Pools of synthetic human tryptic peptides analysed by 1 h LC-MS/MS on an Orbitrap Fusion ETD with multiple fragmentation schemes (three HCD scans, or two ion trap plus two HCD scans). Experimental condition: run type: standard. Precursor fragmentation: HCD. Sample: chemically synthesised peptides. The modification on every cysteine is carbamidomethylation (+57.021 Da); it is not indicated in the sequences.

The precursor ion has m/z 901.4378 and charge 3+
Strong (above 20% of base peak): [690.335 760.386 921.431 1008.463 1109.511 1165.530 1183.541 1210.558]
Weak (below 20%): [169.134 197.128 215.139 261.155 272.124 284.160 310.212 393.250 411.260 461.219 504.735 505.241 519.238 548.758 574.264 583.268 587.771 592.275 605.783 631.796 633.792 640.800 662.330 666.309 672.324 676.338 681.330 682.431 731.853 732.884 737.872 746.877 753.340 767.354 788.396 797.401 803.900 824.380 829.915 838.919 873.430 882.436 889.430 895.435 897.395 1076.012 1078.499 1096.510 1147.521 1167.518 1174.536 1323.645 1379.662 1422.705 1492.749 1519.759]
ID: IVHECQELSSPVITTSPASFEENK (99%)
Modified residues: only the fixed ones; Error: +0.4 ppm; Backbone bonds with an ion: 15 of 23; Precursor neutral mass: 2701.292 Da
Labelled peaks: 169.134 -> internal PV-CO, 197.128 -> internal PV, 215.139 -> internal IT, 261.155 -> y2, 272.124 -> internal SSP, 284.160 -> internal SPV, 310.212 -> internal PVI, 411.260 -> internal PVIT, 461.219 -> y8²⁺, 504.735 -> y9²⁺, 505.241 -> b8²⁺, 519.238 -> y4, 548.758 -> b9²⁺, 583.268 -> b10-H2O²⁺, 592.275 -> b10²⁺, 605.783 -> y11²⁺, 631.796 -> b11-H2O²⁺, 640.800 -> b11²⁺, 662.330 -> y12²⁺, 666.309 -> y5, 681.330 -> b12-H2O²⁺, 690.335 -> b12²⁺, 737.872 -> b13-H2O²⁺, 746.877 -> b13²⁺, 753.340 -> y6, 760.386 -> y14²⁺, 767.354 -> b6, 788.396 -> b14-H2O²⁺, 797.401 -> b14²⁺, 803.900 -> y15²⁺, 824.380 -> y7, 838.919 -> b15-H2O²⁺, 882.436 -> b16-H2O²⁺, 895.435 -> precursor-H2O³⁺, 921.431 -> y8, 1008.463 -> y9, 1078.499 -> b9-H2O, 1096.510 -> b9, 1109.511 -> y10, 1165.530 -> b10-H2O, 1183.541 -> b10, 1210.558 -> y11, 1323.645 -> y12, 1379.662 -> b12, 1422.705 -> y13, 1492.749 -> b13, 1519.759 -> y14